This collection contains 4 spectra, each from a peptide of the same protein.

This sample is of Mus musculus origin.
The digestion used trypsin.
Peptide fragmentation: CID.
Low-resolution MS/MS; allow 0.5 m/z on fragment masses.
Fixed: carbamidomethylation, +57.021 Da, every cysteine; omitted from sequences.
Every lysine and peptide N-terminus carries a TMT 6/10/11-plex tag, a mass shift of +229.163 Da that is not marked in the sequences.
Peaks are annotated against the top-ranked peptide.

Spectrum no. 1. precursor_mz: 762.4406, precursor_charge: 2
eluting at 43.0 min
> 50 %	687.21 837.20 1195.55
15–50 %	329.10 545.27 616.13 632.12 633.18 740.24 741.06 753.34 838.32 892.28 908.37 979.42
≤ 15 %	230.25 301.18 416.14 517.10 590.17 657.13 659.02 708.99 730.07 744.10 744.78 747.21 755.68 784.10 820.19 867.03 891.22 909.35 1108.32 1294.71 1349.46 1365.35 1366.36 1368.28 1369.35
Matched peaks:
y7: 740.24
y8 +P: 837.20
y9 +A: 908.37
y10 +A: 979.42
y11 +E: 1108.32
y12 +S: 1195.55
b1 +V: 329.10
b2 +S: 416.14
b3 +E: 545.27
b4 +A: 616.13
b5 +A: 687.21
b6 +P: 784.10
b12: 1349.46
y8-NH3: 820.19
y9-NH3: 891.22
a1: 301.18
a3: 517.10
parent-H2O^2+: 753.34
y8 isotope: 838.32
y9 isotope: 909.35
Proposed peptide: VSEAAPPGQLVAR
Conf.: very strong
Lower-ranked matches: nothing close

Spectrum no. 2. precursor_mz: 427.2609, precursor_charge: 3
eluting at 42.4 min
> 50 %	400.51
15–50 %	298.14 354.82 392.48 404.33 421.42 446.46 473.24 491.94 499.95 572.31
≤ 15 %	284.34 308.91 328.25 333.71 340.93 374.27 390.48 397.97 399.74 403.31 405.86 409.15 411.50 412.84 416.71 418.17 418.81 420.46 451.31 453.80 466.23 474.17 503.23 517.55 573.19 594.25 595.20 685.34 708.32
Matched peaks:
y3 +QAR: 374.27
y4 +V: 473.24
y5 +V: 572.31
y6 +L: 685.34
b2 +VH: 466.23
b3^2+ +E: 298.14
b4 +L: 708.32
b4^2+: 354.82
b5^2+ +V: 404.33
b6^2+ +V: 453.80
parent-H2O^3+: 421.42
y4 isotope: 474.17
y5 isotope: 573.19
Proposed peptide: VHELVVQAR
Conf.: very strong
Lower-ranked matches: nothing close

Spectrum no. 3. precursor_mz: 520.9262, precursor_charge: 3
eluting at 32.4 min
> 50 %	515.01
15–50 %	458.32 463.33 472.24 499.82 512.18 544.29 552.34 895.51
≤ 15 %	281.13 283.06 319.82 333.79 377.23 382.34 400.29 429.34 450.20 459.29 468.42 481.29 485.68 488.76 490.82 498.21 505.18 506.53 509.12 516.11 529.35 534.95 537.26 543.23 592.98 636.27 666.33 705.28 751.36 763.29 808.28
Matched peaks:
y3 +TTR: 377.23
y4 +C: 537.26
y5 +V: 636.27
y6 +D: 751.36
y7 +G: 808.28
y8 +S: 895.51
y10^2+ +AH: 552.34
b2 +ID: 458.32
b3 +A: 529.35
b4 +H: 666.33
b4^2+: 333.79
b7^2+ +SGD: 463.33
b9^2+ +VC: 592.98
y10-H2O^2+: 543.23
parent-H2O^3+: 515.01
b2 isotope: 459.29
Proposed peptide: IDAHSGDVCTTR
Conf.: very strong
Lower-ranked matches: nothing close

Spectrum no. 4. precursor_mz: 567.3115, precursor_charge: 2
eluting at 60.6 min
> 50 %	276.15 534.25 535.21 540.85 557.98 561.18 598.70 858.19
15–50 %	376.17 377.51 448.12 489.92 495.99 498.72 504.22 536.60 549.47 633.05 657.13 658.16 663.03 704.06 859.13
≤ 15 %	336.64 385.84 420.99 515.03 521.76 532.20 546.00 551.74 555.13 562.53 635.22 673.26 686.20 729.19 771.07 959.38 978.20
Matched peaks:
y2 +TR: 276.15
b4: 729.19
b5 +E: 858.19
b6 +T: 959.38
parent-H2O^2+: 557.98
b5 isotope: 859.13
Proposed peptide: EIWAETR
Conf.: strong
Lower-ranked matches: nothing close

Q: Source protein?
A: Protocadherin-16 (Dchs1, E9PVD3).